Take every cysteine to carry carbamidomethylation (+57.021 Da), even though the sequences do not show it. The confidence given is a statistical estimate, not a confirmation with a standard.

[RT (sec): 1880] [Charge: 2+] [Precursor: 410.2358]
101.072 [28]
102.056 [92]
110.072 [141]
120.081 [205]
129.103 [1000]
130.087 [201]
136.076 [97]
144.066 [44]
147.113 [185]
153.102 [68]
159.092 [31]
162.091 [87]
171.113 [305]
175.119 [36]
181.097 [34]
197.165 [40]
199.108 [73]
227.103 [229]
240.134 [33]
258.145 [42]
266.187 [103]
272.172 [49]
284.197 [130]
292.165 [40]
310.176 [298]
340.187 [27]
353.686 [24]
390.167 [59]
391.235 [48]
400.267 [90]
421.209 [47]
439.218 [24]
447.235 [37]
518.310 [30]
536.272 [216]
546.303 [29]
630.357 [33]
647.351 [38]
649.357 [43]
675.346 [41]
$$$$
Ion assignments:
y1	147.113
y2	310.176
y3	439.218
y4	536.272
y5	649.357
b2	171.113
b3	284.197
y1-H2O	129.103
y1-NH3	130.087
y2-H2O	292.165
y3-H2O	421.209
b2-H2O	153.102
b3-H2O	266.187
internal LPE	340.187
internal PEY	390.167
imm. E	102.056
imm. Y	136.076
Putative peptide: VALPEYK (99%)
Formula: C39H62N8O11 | Calculated mass: 818.4538 Da | Precursor mass error: +4.0 ppm | Intensity explained: 67% | Backbone bonds with an ion: 5 of 6 | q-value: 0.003 | Protein match: Dynein axonemal heavy chain 11 (DNAH11, F6V3Q8) | Species: Equus caballus | Cleavage: one end was not made by the enzyme | Residues whose order the peaks leave open: V1-A2

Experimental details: The sample is from Equus caballus. Conditions of this sample: material: synovial fluid; extract: ProteoMiner depleted. Proteolytic enzyme: trypsin. Measured on Q Exactive.